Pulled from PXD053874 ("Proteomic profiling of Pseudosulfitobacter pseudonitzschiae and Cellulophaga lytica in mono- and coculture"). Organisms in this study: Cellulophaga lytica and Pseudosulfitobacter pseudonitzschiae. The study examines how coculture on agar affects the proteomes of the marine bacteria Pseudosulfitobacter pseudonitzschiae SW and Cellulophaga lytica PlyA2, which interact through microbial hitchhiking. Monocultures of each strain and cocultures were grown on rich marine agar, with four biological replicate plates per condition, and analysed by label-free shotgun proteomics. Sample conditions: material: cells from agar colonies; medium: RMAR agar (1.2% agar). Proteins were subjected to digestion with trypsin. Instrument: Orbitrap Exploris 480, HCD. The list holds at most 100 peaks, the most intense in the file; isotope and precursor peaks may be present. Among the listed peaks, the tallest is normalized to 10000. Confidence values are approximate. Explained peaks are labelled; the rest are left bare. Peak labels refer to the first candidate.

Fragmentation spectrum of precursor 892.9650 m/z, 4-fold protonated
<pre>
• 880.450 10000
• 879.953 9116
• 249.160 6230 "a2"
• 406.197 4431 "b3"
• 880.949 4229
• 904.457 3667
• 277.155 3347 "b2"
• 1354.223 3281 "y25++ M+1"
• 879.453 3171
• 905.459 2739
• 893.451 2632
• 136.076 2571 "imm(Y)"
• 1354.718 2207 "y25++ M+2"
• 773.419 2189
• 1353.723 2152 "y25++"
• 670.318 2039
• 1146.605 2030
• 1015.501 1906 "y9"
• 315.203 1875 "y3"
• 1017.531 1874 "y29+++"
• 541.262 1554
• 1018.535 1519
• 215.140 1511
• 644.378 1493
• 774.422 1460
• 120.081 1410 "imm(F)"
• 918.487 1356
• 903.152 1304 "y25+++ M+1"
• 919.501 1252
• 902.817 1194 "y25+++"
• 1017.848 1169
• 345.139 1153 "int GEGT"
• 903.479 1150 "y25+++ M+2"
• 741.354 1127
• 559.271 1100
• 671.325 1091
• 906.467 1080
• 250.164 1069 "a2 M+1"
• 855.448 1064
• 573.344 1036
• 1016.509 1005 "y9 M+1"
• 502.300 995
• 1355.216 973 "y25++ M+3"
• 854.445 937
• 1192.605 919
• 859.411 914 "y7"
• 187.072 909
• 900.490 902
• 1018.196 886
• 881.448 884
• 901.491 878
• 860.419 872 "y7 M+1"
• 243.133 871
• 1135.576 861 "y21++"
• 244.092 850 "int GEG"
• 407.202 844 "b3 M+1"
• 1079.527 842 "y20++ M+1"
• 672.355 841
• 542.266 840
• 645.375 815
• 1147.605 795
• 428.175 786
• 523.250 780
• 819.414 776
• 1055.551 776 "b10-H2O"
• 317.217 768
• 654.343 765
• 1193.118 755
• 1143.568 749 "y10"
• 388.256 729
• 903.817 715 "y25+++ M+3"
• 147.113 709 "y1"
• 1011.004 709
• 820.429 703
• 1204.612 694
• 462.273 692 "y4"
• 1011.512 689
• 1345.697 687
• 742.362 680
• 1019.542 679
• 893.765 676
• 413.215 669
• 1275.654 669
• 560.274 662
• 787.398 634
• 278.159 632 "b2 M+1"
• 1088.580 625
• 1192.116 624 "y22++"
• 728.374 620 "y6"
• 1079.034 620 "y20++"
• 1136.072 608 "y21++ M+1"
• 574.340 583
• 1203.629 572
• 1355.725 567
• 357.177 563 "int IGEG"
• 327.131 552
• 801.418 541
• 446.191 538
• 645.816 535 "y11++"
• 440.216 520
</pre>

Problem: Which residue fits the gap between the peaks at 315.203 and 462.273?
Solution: Gap 147.070: phenylalanine (F), residue mass 147.068.

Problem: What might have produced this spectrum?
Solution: YIEIGEGTPLIILHGLMGGLSNFQGVMEHFPAK
Match probability: 99%

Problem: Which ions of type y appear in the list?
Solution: y1, y3, y4, y6, y7, y9, y10, y11, y20, y21, y22, y25 and y29.

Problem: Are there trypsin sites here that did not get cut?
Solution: None.